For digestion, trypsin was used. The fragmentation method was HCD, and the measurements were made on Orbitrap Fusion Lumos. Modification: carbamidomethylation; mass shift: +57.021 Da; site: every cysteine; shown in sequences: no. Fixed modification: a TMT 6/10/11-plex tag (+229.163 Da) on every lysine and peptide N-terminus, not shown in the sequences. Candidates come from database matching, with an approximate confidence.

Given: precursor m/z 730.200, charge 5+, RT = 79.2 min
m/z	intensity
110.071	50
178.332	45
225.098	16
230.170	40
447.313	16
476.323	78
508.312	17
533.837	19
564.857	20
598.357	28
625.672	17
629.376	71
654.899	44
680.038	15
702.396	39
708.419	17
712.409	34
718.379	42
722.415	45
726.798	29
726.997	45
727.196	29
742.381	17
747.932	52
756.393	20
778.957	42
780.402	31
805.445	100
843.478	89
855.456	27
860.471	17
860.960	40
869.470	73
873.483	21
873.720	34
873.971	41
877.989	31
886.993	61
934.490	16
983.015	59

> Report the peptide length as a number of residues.
23 residues.

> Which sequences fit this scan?
1. AVEEKIEWLESHQDADIEDFKAK (confidence 0.99)

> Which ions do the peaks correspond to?
m/z 805.445: y10++
m/z 843.478: b10++
m/z 476.323: y4++
m/z 869.470: y11++
m/z 629.376: b7++
m/z 886.993: b11++
m/z 747.932: y9++
m/z 110.071: Imm-H
m/z 722.415: b8++
m/z 726.997: parent-NH3^5 iso1
m/z 654.899: y7++
m/z 778.957: b9++
m/z 718.379: b14+++
m/z 860.960: y11-NH3++
m/z 230.170: tag ion
m/z 712.409: y8++
m/z 877.989: b11-H2O++
m/z 780.402: b16+++
m/z 726.798: parent-NH3^5
m/z 727.196: parent-NH3^5 iso2
m/z 598.357: y6++
m/z 564.857: b6++
m/z 533.837: y5++
m/z 625.672: y12+++
m/z 860.471: y11-H2O++
m/z 508.312: b5++
m/z 447.313: y2
m/z 225.098: int(SH)
m/z 680.038: b13+++

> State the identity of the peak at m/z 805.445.
The ion y10++ gives the peak at m/z 805.445; it corresponds to the last 10 residues (DADIEDFKAK), charge 2+.

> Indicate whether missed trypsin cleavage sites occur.
The chain stayed uncut after K5 and K21, which makes 2.